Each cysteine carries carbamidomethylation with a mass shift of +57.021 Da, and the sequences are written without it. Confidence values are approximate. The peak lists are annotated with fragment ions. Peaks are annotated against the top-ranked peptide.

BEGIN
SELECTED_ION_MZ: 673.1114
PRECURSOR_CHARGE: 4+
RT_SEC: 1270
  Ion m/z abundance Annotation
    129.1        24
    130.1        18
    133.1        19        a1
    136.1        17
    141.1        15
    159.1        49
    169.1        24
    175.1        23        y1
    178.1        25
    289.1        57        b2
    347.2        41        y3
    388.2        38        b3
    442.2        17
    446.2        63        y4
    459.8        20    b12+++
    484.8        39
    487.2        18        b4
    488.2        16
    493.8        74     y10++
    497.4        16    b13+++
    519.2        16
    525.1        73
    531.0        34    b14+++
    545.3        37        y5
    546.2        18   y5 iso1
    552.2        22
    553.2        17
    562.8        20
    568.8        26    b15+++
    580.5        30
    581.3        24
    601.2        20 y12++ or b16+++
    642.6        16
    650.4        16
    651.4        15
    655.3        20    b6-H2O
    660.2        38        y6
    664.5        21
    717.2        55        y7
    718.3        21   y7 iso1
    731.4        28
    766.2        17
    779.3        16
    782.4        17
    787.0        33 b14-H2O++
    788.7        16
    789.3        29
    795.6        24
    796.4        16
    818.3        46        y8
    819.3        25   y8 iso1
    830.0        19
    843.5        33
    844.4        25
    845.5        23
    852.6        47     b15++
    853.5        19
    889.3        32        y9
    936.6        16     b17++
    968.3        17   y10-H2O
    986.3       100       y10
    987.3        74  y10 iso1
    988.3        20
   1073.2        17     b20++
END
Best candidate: CQVVSVHKPGFHLTIPATGDVVTAR [confident, 99%]
Mods: only the fixed ones
Monoisotopic mass: 2688.4170 Da
Mass error: -0.2 ppm
Bond coverage: 15 of 24
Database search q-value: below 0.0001
From protein: Csl4 (Csl4, Q9VKJ4)
Location: 54-78
Species: Drosophila melanogaster
Neutral mass: 2688.416 Da
Order taken from the database: C1-Q2, S5-H12, T23-A24

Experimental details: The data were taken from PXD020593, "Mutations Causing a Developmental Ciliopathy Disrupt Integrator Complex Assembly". Species listed for the study: Drosophila melanogaster and Homo sapiens. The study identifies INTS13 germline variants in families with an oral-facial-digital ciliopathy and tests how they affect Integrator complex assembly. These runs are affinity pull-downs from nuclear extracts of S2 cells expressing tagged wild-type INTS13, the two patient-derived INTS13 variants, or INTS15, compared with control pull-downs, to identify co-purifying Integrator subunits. Experimental condition: strain: S2. Peptides were generated by digestion with trypsin. The experiment used Orbitrap Fusion as its mass spectrometer. Fragment masses are of low resolution, good to about 0.5 m/z.